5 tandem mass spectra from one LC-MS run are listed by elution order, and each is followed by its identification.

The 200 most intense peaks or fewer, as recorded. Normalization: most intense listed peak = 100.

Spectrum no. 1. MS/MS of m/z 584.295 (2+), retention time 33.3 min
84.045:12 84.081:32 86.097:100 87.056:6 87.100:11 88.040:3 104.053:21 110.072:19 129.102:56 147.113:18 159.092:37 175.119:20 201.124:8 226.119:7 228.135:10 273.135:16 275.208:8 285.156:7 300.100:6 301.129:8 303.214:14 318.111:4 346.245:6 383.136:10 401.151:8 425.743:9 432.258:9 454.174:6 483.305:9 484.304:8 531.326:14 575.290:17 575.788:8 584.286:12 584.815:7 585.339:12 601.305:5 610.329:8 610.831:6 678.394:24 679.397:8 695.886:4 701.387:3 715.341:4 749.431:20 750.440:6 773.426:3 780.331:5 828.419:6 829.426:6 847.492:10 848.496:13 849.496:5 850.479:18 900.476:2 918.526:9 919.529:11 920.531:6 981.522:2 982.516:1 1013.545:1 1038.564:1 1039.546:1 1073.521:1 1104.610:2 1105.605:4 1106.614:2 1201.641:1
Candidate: EGMTAFVEKR (prob. 99%)
Explained peaks: 84.045 Imm-E-H2O; 84.081 Imm-K-NH3; 104.053 Imm-M; 175.119 y1; 300.100 b3-H2O; 303.214 y2; 318.111 b3; 401.151 b4-H2O; 425.743 y7++; 432.258 y3; 531.326 y4; 575.290 p-H2O++; 575.788 p-H2O++ isotope; 678.394 y5; 679.397 y5 isotope; 749.431 y6; 750.440 y6 isotope; 850.479 y7; 981.522 y8
Probably mixed in: LNKQQTDIAVNWAGGLHHAKK/4 at m/z 583.07, with 147.113 y1; 228.135 b2; 275.208 y2; 346.245 y3; 483.305 y4; 828.419 b7; 847.492 y8; 918.526 y9; 1104.610 y10

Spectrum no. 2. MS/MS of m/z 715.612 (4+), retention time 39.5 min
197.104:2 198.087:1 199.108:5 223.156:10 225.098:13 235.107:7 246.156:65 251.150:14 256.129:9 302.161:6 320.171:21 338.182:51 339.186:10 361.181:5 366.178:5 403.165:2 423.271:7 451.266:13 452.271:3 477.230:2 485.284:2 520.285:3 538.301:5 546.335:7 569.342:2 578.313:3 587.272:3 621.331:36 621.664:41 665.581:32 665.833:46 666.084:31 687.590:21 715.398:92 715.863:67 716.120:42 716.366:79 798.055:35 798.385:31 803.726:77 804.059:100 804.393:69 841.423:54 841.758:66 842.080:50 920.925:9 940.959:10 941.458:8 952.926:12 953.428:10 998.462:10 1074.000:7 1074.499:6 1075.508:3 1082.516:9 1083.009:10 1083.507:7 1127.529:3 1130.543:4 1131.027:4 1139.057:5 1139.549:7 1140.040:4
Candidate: ISHLSGSGSGDERVAFVNFRRPEDAR (prob. 90%)
Explained peaks: 197.104 int. SH-CO; 223.156 int. HL-CO; 225.098 int. SH; 246.156 y2; 251.150 int. HL; 320.171 b3-H2O; 338.182 b3; 339.186 b3 isotope; 361.181 y3; 423.271 a4; 451.266 b4; 452.271 b4 isotope; 520.285 b5-H2O; 538.301 b5; 578.313 y14+++; 587.272 y5; 621.331 y15+++; 621.664 y15+++ isotope; 665.581 y24++++; 665.833 y24++++ isotope; 666.084 y24++++ 2nd isotope; 803.726 y22+++; 804.059 y22+++ isotope; 804.393 y22+++ 2nd isotope; 841.423 y23+++; 841.758 y23+++ isotope; 998.462 b11

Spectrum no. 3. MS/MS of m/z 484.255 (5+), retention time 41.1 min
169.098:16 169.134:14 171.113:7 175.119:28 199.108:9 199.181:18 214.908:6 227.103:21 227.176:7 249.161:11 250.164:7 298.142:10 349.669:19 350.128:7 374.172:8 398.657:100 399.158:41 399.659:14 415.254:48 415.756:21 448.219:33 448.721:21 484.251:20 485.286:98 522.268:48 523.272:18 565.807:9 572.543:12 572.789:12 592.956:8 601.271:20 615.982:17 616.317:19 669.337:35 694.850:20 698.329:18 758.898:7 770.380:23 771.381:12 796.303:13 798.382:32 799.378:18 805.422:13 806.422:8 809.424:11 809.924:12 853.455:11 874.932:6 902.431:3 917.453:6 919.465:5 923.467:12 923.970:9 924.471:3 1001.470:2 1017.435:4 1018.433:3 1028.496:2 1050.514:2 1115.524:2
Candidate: IQAMKPMTKEEWDARQSVIR (prob. 90%)
Explained peaks: 175.119 y1; 415.254 y7++; 415.756 y7++ isotope; 484.251 p^5; 565.807 y9++; 615.982 y15+++; 616.317 y15+++ isotope; 694.850 y11++; 758.898 y12++; 806.422 p+++; 809.424 y13++; 809.924 y13++ isotope; 923.467 y15++; 923.970 y15++ isotope; 924.471 y15++ 2nd isotope
Probably mixed in: APEFPSYR/2 at m/z 483.74, with 169.098 b2; 298.142 b3; 522.268 y4; 669.337 y5; 798.382 y6

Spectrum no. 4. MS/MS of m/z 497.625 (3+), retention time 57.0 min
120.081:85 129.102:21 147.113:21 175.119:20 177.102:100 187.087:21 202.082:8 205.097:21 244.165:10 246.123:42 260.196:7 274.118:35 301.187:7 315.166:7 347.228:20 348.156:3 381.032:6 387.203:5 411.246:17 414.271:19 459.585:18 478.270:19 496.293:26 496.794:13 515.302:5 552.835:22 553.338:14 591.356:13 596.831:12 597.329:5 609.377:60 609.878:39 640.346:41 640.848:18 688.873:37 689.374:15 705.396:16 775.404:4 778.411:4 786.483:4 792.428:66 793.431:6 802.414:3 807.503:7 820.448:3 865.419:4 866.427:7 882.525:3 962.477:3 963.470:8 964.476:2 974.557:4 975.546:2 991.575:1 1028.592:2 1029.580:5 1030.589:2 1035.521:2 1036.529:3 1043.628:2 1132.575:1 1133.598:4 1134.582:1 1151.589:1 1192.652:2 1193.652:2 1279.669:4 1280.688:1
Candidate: SWLLPVIRDHVR (prob. 90%)
Explained peaks: 175.119 y1; 246.123 a2; 274.118 b2; 387.203 b3; 411.246 y3; 552.835 y9++; 553.338 y9++ isotope; 609.377 y10++; 609.878 y10++ isotope; 974.557 y8-NH3; 991.575 y8

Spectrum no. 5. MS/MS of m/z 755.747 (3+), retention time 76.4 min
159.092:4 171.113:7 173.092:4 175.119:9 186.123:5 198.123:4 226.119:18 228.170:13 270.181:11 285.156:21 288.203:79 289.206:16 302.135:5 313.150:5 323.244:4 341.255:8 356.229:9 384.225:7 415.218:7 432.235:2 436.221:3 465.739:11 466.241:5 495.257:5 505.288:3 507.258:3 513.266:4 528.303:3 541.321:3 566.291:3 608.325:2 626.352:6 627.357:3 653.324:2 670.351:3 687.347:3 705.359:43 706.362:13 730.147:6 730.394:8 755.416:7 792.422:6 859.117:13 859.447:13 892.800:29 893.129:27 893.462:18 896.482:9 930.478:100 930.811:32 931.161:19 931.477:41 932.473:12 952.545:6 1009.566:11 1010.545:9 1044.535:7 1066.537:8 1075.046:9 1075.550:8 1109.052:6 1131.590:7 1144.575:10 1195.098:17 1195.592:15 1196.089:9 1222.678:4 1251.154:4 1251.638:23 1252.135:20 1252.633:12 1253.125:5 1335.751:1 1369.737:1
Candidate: VANVPNTSLLVNIPQPTAASMK (prob. 90%)
Explained peaks: 171.113 b2; 285.156 b3; 313.150 int. PNT; 356.229 a4; 384.225 b4; 436.221 y4; 465.739 y9++; 466.241 y9++ isotope; 495.257 int. PQPTA; 507.258 y5; 513.266 int. PNTSL; 566.291 int. PQPTAA; 626.352 int. PNTSLL; 627.357 int. PNTSLL isotope; 687.347 y7-H2O; 705.359 y7; 706.362 y7 isotope; 896.482 b9; 930.478 y9; 931.477 y9 isotope; 932.473 y9 2nd isotope; 1009.566 b10; 1222.678 b12; 1335.751 b13; 1369.737 y13

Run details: Species of origin: Mus musculus. The sample: material: nuclear extract; extract: GFP-trap immunoprecipitate. Digestion was done with trypsin. Tandem mass spectra were obtained on Q Exactive HF-X by means of HCD fragmentation.